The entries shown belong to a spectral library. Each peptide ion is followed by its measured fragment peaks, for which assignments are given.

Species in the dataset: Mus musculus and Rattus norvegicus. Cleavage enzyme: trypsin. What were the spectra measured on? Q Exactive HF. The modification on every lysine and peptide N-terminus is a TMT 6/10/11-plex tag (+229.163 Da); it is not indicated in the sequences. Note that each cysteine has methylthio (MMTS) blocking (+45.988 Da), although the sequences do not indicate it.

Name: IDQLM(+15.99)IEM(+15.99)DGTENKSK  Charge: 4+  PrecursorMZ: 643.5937
110.071 6
116.070 5
120.080 12
136.075 5
158.046 2
167.080 4
169.132 6
171.112 3
173.149 4
175.118 3
186.152 3
188.158 3
197.127 3
201.086 3
212.580 3
215.137 4
230.158 4
230.169 83 cleaved tag
233.130 4 internal LM(+15.99)-28
261.125 3 internal LM(+15.99)
293.672 3
315.257 18 a1
343.252 20 b1
350.214 12
376.274 30 y1
423.730 19
434.275 10
458.278 68 b2
463.305 15 y2
467.804 11 y4(2+)
475.306 31
512.795 4
532.325 11 y5(2+)
532.828 12 y5(2+)+i
544.362 4
558.341 18 a3
582.850 5 y6(2+)
586.336 100 b3
598.653 4
607.596 5
611.361 56 y7(2+)
611.592 7
622.331 11
627.842 6
660.369 4
668.873 43 y8(2+)
671.425 15 a4
699.420 85 b4
710.391 27 y9-64(2+)
742.389 44 y9(2+)
765.907 16
774.913 32 y10-64(2+)
782.457 16 b5-64
797.905 15 y10-18(2+)
806.918 21 y10(2+)
813.451 4
831.456 15 y11-64(2+)
846.453 41 b5
863.453 23 y11(2+)
959.539 6 b6
1342.628 5
1737.883 5
2613.517 5
Probability: 99%